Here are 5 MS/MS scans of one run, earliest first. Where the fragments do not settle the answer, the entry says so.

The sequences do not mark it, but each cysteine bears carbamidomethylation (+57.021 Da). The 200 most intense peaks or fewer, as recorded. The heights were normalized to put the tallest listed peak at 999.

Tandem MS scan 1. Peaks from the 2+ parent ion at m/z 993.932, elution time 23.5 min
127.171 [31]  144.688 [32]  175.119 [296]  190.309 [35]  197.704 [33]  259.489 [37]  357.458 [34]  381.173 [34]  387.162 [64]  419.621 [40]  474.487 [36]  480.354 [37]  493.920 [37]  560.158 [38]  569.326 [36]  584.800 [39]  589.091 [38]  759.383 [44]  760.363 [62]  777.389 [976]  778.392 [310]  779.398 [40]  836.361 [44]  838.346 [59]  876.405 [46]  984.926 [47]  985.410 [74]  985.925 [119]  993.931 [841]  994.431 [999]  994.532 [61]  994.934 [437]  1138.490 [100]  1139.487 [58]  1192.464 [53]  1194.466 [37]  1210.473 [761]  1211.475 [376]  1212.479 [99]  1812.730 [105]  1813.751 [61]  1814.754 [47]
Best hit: VSEIEEEQEDPYLNDR plus a sodium ion in place of a proton (+21.982 Da), site not determined
Conf.: low
Peak assignments:
mz,ion
175.119,y1
387.162,y3-17
759.383,y6-18
760.363,y6-17
777.389,y6
778.392,y6 iso1
779.398,y6 iso2
838.346,b7
984.926,precursor-18(2+)
985.410,precursor-17(2+)
993.931,precursor(2+)
994.431,precursor(2+) iso1
994.934,precursor(2+) iso2
1192.464,b10-18
1210.473,b10
1211.475,b10 iso1
1212.479,b10 iso2
1812.730,b15

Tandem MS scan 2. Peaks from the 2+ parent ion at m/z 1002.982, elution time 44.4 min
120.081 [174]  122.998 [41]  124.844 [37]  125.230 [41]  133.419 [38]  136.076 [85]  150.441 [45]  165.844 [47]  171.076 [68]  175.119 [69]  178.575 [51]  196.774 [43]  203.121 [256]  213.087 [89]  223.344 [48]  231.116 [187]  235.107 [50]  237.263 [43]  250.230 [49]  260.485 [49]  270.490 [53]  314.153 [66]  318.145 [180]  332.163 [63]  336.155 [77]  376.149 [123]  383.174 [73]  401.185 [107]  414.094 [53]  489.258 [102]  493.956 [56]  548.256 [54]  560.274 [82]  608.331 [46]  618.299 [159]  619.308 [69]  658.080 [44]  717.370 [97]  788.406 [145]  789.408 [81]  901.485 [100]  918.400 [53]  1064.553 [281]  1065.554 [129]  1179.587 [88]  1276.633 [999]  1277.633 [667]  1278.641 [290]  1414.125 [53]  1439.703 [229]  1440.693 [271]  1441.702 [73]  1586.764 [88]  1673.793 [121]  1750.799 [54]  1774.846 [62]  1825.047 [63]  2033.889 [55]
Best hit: MVTSFYPDYIAVEWQR
Conf.: very high
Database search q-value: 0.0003
Peak assignments:
mz,ion
120.081,F immonium
136.076,Y immonium
175.119,y1
203.121,a2
213.087,int PD
231.116,b2
235.107,int SF
314.153,b3-18
318.145,int TSF-18
332.163,b3
336.155,int TSF
376.149,int YPD
401.185,b4-18
489.258,y3
548.256,b5-18
560.274,int PDYIA
618.299,y4
619.308,y4 iso1
717.370,y5
788.406,y6
789.408,y6 iso1
901.485,y7
1064.553,y8
1065.554,y8 iso1
1179.587,y9
1276.633,y10
1277.633,y10 iso1
1278.641,y10 iso2
1439.703,y11
1586.764,y12
1673.793,y13
1774.846,y14

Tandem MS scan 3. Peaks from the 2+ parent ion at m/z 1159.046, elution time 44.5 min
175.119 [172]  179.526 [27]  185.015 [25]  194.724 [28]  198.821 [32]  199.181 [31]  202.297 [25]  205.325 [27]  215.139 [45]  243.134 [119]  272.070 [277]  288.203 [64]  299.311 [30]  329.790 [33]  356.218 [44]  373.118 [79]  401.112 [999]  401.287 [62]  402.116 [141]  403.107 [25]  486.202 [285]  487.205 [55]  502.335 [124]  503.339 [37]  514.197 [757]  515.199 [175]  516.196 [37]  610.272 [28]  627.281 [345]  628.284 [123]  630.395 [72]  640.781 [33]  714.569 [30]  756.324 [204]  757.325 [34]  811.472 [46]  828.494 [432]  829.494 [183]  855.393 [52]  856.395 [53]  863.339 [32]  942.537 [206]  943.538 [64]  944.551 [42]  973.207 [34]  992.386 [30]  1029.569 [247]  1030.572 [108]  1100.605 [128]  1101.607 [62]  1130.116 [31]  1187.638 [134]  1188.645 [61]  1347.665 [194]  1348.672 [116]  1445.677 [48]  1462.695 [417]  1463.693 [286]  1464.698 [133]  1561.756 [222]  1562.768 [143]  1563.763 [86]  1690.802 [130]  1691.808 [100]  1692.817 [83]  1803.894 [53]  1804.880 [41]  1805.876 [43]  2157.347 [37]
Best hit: CQ(-nh3)EILEVDCSASNPTQTLLR
Conf.: moderate
Peak assignments:
mz,ion
175.119,y1
215.139,int TL
243.134,int EI
272.070,b2
288.203,y2
356.218,int EIL
373.118,a3
401.112,b3
401.287,y3
402.116,b3 iso1
486.202,a4
487.205,a4 iso1
502.335,y4
503.339,y4 iso1
514.197,b4
515.199,b4 iso1
627.281,b5
628.284,b5 iso1
630.395,y5
756.324,b6
757.325,b6 iso1
811.472,y7-17
828.494,y7
829.494,y7 iso1
855.393,b7
856.395,b7 iso1
942.537,y8
943.538,y8 iso1
1029.569,y9
1030.572,y9 iso1
1100.605,y10
1101.607,y10 iso1
1187.638,y11
1188.645,y11 iso1
1347.665,y12
1348.672,y12 iso1
1445.677,y13-17
1462.695,y13
1463.693,y13 iso1
1464.698,y13 iso2
1561.756,y14
1562.768,y14 iso1
1563.763,y14 iso2
1690.802,y15
1691.808,y15 iso1
1692.817,y15 iso2
1803.894,y16

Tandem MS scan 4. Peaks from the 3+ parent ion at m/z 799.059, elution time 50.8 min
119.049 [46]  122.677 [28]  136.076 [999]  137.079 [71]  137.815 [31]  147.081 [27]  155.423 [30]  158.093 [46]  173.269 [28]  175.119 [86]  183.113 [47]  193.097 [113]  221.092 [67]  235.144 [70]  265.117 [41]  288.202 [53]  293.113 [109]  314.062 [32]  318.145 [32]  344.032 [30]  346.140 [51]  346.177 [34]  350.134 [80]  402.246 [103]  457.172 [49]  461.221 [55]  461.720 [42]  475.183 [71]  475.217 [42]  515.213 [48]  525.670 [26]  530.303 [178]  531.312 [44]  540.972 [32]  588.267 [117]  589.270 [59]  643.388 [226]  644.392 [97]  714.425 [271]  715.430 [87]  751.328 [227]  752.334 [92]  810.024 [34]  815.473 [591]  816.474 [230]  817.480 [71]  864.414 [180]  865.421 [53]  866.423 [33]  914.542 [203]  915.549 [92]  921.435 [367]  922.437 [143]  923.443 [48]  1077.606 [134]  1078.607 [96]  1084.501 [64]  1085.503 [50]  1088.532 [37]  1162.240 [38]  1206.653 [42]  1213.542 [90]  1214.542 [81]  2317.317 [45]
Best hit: MAGKPTLHYFN(deam)GRGRMECIR
Conf.: very low
Could also be: MAGKPTLHYFNGRGRMECIR with an M+1 precursor - very low
The 1 Da shift has two readings: isotope or deamidation.
Peak assignments under the best match:
mz,ion
136.076,Y immonium
137.079,Y immonium iso1
158.093,y1-17
175.119,y1
288.202,y2
461.221,y7(2+)
461.720,y7(2+) iso1
864.414,y6
865.421,y6 iso1
866.423,y6 iso2
921.435,y7
922.437,y7 iso1
923.443,y7 iso2
1088.532,y18-17(2+)

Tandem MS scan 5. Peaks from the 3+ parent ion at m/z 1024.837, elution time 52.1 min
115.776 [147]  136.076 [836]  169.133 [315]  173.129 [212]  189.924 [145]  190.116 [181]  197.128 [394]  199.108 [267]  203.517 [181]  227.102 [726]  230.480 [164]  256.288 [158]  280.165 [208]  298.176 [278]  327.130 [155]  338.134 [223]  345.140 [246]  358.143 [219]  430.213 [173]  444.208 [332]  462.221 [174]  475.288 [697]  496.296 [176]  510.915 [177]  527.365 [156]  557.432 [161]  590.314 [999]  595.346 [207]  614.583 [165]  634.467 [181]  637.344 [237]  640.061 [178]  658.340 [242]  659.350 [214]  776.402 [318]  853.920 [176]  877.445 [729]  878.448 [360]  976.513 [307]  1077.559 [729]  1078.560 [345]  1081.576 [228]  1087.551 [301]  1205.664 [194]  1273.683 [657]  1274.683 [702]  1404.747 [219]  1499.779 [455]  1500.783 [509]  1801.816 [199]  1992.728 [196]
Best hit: SSSTVTLGCLVSSYMPEPVTVTWN(deam)SGALK
Conf.: high
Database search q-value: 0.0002
Peak assignments:
mz,ion
136.076,Y immonium
169.133,int PV-28
197.128,int PV
199.108,int PE-28
227.102,int PE
280.165,int PVT-18
298.176,int PVT
338.134,int SSY
345.140,b4-18
358.143,int MPE
430.213,int GCLV
444.208,b5-18
462.221,b5
475.288,y5
590.314,y6
637.344,y12(2+)
658.340,b7-18
659.350,b7-18 iso1
776.402,y7
877.445,y8
878.448,y8 iso1
976.513,y9
1077.559,y10
1078.560,y10 iso1
1087.551,b11-18
1273.683,y12
1274.683,y12 iso1
1499.779,y14
1500.783,y14 iso1

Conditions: The sample was digested using trypsin. The mass spectrometer was Q Exactive.